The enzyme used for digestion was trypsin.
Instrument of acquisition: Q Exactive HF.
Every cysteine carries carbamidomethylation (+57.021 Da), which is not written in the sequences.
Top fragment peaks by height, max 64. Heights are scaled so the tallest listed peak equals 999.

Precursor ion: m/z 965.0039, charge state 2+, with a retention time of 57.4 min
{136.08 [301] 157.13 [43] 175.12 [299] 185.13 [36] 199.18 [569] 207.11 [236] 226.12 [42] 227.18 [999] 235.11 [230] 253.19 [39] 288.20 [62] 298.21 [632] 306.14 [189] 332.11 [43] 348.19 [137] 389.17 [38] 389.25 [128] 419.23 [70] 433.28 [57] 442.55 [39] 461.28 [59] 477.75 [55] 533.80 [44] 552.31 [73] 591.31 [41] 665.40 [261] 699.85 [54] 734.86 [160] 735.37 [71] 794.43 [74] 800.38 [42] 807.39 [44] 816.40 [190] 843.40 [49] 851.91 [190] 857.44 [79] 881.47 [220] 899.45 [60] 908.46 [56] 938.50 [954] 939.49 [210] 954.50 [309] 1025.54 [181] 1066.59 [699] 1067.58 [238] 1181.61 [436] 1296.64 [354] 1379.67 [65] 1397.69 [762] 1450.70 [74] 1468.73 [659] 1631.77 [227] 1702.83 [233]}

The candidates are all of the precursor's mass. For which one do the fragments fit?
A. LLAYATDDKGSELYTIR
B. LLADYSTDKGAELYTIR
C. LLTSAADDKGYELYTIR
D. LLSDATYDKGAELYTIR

The answer is A.

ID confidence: very strong
Assignments: 175.12 y_1; 288.20 y_2; 389.25 y_3; 552.31 y_4; 665.40 y_5; 794.43 y_6; 881.47 y_7; 938.50 y_8; 1066.59 y_9; 533.80 y_9++; 1181.61 y_10; 591.31 y_10++; 1296.64 y_11; 1397.69 y_12; 1468.73 y_13; 734.86 y_13++; 1631.77 y_14; 816.40 y_14++; 1702.83 y_15; 851.91 y_15++; 908.46 y_16++; 227.18 b_2; 298.21 b_3; 461.28 b_4; 1379.67 y_12-H2O; 1450.70 y_13-H2O; 807.39 y_14-H2O++; 843.40 y_15-NH3++; 899.45 y_16-H2O++; 199.18 a_2; 433.28 a_4; 157.13 int LA-CO; 185.13 int LA; 207.11 int AY-CO; 235.11 int AY; 306.14 int AYA; 332.11 int TDD; 348.19 int LAY; 419.23 int LAYA; 136.08 Y immonium